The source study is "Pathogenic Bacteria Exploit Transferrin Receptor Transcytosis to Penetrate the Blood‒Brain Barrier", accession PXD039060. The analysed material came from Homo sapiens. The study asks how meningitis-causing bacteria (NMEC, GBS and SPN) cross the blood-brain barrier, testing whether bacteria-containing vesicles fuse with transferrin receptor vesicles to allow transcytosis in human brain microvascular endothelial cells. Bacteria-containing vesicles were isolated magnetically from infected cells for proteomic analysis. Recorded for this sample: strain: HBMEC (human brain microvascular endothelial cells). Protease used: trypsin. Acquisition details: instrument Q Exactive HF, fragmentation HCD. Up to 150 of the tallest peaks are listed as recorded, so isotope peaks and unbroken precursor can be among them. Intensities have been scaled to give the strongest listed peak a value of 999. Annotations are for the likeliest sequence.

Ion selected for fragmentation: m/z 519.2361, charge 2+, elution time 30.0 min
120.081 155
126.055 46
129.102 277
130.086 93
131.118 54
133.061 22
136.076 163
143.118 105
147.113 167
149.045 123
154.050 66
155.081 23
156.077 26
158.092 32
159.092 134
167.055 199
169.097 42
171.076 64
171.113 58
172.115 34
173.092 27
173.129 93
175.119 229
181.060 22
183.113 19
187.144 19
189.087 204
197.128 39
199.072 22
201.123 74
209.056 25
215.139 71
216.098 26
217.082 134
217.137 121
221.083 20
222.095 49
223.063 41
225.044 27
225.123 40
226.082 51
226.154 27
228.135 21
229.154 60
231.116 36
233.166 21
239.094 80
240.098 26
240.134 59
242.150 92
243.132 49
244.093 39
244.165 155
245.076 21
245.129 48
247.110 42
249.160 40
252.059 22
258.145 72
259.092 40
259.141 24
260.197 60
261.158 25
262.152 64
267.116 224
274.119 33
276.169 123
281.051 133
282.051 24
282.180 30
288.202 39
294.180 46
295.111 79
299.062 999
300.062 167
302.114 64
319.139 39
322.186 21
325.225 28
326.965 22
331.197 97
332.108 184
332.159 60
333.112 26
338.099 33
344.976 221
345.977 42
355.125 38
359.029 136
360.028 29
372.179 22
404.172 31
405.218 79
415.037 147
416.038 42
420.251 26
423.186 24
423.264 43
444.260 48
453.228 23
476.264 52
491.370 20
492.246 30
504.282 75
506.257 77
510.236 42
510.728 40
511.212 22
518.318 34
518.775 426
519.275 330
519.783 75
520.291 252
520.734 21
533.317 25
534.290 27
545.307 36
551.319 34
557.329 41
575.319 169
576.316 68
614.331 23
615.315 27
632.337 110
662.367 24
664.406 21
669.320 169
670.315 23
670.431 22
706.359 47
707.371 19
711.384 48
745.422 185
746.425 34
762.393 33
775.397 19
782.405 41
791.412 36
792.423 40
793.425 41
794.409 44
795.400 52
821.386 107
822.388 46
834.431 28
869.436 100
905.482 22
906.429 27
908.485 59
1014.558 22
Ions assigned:
147.11 → y1+
244.17 → y2+
331.20 → y3+
575.32 → y5+
706.36 → y6+
821.39 → y7+
217.08 → b2+
332.11 → b3+
129.10 → y1-H2O+
130.09 → y1-NH3+
226.15 → y2-H2O+
199.07 → b2-H2O+
189.09 → a2+
120.08 → imm. F
333.11 → b3+ isotope
822.39 → y7+ isotope
ID: SEDMPFSPK [confident, 99%]
Monoisotopic mass: 1036.4535 Da; Precursor mass error: +3.9 ppm; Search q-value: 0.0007; Precursor neutral mass: 1036.458 Da; Order not shown by the fragments: S1-E2, P5-F6